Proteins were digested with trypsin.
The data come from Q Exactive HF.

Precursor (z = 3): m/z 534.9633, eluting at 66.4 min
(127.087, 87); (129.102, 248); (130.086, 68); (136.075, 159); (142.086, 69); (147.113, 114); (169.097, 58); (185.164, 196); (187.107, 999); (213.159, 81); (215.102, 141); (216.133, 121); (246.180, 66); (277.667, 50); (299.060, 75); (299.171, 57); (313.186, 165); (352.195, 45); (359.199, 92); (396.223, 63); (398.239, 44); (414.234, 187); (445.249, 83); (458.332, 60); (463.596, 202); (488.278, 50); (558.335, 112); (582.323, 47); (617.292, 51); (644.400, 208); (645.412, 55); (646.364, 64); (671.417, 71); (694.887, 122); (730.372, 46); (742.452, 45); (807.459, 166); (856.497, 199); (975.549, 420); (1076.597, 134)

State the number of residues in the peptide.
Peptide length = 15 residues.

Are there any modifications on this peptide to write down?
No, none to report.

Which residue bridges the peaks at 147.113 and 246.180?
The residue mass of valine (V) is 99.068, which matches the gap of 99.067.

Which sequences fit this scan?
{"DVPSKTPAYGEVLVK": "almost certain"}

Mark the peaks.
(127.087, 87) ?; (129.102, 248) y1-H2O+; (130.086, 68) y1-NH3+; (136.075, 159) imm. Y; (142.086, 69) ?; (147.113, 114) y1+; (169.097, 58) PA internal; (185.164, 196) ?; (187.107, 999) a2+; (213.159, 81) ?; (215.102, 141) b2+; (216.133, 121) SK internal; (246.180, 66) y2+; (277.667, 50) ?; (299.060, 75) ?; (299.171, 57) ?; (313.186, 165) PSK internal; (352.195, 45) ?; (359.199, 92) ?; (396.223, 63) ?; (398.239, 44) ?; (414.234, 187) PSKT internal; (445.249, 83) ?; (458.332, 60) y4+; (463.596, 202) y13+++; (488.278, 50) y9++; (558.335, 112) ?; (582.323, 47) PSKTPA internal; (617.292, 51) PAYGEV internal; (644.400, 208) y6+; (645.412, 55) ?; (646.364, 64) y12++; (671.417, 71) ?; (694.887, 122) y13++; (730.372, 46) ?; (742.452, 45) ?; (807.459, 166) y7+; (856.497, 199) ?; (975.549, 420) y9+; (1076.597, 134) y10+
Further peaks fit a co-eluting peptide: VINALIAAQR (2+), giving b2+ 213.159, b4+ 398.239, y4+ 445.249, y5+ 558.335, y6+ 671.417, y7+ 742.452, y8+ 856.497